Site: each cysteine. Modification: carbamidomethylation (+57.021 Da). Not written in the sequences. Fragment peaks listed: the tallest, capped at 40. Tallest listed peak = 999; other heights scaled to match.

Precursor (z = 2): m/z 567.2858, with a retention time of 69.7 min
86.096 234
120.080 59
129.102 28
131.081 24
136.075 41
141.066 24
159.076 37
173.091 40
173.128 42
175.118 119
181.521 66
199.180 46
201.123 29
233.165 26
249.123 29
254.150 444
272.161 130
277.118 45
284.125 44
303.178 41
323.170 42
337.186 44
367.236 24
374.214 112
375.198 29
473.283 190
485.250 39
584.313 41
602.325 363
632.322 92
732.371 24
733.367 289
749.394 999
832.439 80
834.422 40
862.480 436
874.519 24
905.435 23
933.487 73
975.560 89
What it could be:
1. EATVTFYFR 99%
Matched intensity: 19%; Bonds covered: 6 of 8; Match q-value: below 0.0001; Protein: Arginyl-tRNA synthetase (TGME49_270690, S8GIW4); Organism: Toxoplasma gondii; Measured neutral mass: 1132.557 Da
Peak identities: 733.367: y5, 175.118: y1, 632.322: y4, 832.439: y6, 933.487: y7, 120.080: imm(F), 284.125: b3-H2O, 136.075: imm(Y), 173.091: a2, 485.250: y3
Apparently also in the isolation window: GTLLFEVAQR, 2+, precursor 567.32. Ions: 159.076: b2, 272.161: b3, 303.178: y2, 374.214: y3, 473.283: y4, 602.325: y5, 749.394: y6, 862.480: y7, 975.560: y8

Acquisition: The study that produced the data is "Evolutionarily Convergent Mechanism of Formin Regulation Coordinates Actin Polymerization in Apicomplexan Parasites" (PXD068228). Species sampled: Toxoplasma gondii ME49. Protein digestion was performed with trypsin. Which instrument? Orbitrap Eclipse.